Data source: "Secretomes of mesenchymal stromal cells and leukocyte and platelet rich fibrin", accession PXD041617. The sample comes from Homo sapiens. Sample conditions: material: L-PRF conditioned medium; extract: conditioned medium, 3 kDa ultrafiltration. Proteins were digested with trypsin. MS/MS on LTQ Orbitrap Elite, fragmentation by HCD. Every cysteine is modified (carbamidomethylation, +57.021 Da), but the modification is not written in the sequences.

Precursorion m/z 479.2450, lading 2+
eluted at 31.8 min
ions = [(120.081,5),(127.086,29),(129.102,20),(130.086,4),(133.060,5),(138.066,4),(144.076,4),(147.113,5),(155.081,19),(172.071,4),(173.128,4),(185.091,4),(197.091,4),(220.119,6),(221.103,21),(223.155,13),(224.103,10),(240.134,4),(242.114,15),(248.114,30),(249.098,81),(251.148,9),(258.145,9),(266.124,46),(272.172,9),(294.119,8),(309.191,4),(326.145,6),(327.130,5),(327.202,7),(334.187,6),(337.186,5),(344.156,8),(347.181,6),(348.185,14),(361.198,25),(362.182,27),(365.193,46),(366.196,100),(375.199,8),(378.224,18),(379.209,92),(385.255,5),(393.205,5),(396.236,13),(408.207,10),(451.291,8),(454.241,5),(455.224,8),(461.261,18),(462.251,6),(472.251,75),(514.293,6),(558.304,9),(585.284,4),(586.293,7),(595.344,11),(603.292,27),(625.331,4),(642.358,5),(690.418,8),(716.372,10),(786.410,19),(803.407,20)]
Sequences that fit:
1. GPSLMPGGNK (99%)
Formula: C40H68N12O13S; Calculated mass: 956.4750 Da; Backbone bonds with an ion: 6 of 9; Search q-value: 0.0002; Protein: 6-phosphogluconate dehydrogenase, decarboxylating (PGD, P52209); Taxon: Homo sapiens; Observed mass: 956.475 Da; Order taken from the database: G1-P2, G7-N9
Annotation:
y5	472.251
a2	127.086
y6	603.292
y1-H2O	129.102
y8	803.407
b2	155.081
b3	242.114
b3-H2O	224.103
y7	716.372
y4	375.199
y5-NH3	455.224
internal PGGN	326.145
y8-H2O++	393.205
y1	147.113
b4-H2O	337.186
y1-NH3	130.086